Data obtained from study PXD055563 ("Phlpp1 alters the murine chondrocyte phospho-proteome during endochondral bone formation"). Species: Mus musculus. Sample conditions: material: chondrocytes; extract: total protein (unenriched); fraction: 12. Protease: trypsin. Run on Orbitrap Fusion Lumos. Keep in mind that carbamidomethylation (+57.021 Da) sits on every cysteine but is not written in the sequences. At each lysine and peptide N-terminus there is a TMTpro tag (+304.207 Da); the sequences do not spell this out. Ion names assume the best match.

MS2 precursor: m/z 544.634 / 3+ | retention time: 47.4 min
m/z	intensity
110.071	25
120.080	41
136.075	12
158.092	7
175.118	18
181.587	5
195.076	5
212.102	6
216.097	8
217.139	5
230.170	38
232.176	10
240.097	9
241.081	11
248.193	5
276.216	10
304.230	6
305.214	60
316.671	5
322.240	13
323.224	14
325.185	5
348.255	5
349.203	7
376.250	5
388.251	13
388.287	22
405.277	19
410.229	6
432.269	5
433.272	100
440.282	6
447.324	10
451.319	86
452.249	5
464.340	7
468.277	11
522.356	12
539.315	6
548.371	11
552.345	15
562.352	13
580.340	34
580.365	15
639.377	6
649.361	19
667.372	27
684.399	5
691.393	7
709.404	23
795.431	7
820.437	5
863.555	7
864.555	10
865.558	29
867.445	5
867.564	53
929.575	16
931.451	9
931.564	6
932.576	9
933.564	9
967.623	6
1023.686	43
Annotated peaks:
* 451.319 = y1+ +K
* 580.365 = y2+ +E
* 709.404 = y3+ +E
* 433.272 = b1+ +Q
* 580.340 = b2+ +F
* 667.372 = b3+ +S
* 795.431 = b4+ +Q
* 562.352 = y2-H2O+
* 691.393 = y3-H2O+
* 820.437 = y4-NH3+
* 410.229 = y4-H2O++
* 649.361 = b3-H2O+
* 405.277 = a1+
* 552.345 = a2+
* 639.377 = a3+
* 216.097 = int(SQ)
* 120.080 = imm(F)
* 305.214 = cleaved tag
Plausible peptides:
1) QFSQQEEK, secure, 99%
Calculated mass: 1630.8812 Da | Intensity explained: 47% | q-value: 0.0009 | Protein match: Serine/threonine-protein kinase 10 (Stk10, O55098) | Position in protein: 841-848 | Observed mass: 1630.880 Da | Order not fixed by the main ion series: none